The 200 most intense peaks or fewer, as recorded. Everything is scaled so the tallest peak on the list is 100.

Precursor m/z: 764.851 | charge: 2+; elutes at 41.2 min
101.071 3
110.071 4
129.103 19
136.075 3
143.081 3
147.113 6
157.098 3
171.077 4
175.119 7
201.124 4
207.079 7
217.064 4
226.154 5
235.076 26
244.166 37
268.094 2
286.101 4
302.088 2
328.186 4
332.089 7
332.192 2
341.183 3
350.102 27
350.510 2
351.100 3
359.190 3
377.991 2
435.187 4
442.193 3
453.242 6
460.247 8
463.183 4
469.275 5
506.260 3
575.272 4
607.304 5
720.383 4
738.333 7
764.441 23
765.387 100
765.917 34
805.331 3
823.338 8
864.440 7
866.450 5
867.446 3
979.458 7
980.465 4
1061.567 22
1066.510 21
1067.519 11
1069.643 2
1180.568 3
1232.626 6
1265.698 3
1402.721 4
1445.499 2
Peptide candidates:
1) M[Oxidation]SDISDGSLTFDPK (prob. 99%)
Mods: oxidation on M1
Chemical formula: C64H101N15O26S
Intensity explained: 44%
Bond coverage: 11 of 13
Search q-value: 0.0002
From protein: Small ribosomal subunit protein uS4m (NAM9, P27929)
Location: 362-375
Species: Saccharomyces cerevisiae
Peak assignments: 244.166 (y2), 350.102 (b3), 235.076 (b2), 1066.510 (y10), 129.103 (y1-H2O), 1067.519 (y10 isotope), 979.458 (y9), 332.089 (b3-H2O), 207.079 (a2), 864.440 (y8), 147.113 (y1), 226.154 (y2-H2O), 607.304 (y5), 435.187 (a4), 463.183 (b4), 171.077 (b2-CH4SO), 201.124 (internal IS), 217.064 (b2-H2O), 980.465 (y9 isotope), 720.383 (y6), 286.101 (b3-CH4SO), 506.260 (y4), 359.190 (y3), 341.183 (y3-H2O)

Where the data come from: Material from Saccharomyces cerevisiae was analysed. Conditions of this sample: material: mitochondria; genotype: wild type; method: Orbitrap Exploris 480, DDA positive mode. Enzymatic digestion was performed using trypsin. MS2 fragmentation method: HCD.